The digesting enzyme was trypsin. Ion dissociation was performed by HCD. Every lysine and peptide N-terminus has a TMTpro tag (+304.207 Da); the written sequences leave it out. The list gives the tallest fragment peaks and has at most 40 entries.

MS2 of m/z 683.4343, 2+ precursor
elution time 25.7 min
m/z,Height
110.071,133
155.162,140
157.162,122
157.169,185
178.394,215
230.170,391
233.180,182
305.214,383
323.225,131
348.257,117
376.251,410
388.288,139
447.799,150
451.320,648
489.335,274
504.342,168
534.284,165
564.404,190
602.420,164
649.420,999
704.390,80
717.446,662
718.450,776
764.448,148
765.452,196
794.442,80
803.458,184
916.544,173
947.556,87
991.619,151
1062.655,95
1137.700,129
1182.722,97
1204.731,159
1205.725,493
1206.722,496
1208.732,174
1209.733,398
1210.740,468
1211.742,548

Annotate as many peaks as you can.
451.320 -> y1 +K, 649.420 -> y3 +PT, 764.448 -> y4 +D, 376.251 -> b1 +A, 489.335 -> b2 +L, 602.420 -> b3 +L, 717.446 -> b4 +D, 348.257 -> a1, 305.214 -> intact tag

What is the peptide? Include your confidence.
ALLDPTK [firm, 98%]